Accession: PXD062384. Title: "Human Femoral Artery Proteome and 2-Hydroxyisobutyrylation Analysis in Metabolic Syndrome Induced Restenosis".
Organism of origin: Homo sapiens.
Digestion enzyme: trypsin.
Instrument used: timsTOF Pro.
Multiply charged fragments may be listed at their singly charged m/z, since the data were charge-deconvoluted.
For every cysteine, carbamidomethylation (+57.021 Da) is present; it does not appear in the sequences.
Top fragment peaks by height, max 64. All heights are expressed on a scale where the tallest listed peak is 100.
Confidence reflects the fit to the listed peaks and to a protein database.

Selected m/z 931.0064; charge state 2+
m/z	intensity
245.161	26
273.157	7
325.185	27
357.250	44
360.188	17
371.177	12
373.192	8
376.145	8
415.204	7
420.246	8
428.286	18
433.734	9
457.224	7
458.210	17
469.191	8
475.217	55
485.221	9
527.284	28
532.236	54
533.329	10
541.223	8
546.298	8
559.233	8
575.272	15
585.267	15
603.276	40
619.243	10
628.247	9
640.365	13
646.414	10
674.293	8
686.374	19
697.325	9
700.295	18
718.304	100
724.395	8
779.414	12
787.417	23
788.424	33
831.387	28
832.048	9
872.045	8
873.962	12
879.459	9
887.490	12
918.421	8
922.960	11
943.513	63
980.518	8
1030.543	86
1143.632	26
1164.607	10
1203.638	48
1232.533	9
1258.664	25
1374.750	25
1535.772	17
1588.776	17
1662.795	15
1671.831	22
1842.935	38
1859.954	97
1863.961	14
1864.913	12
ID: TTGATLINEQWLLTTAK - likely
Ions assigned: 943.513 is y8-NH3; 1203.638 is y10; 527.284 is b6-H2O; 640.365 is b7-H2O; 646.414 is y6; 533.329 is y5; 420.246 is y4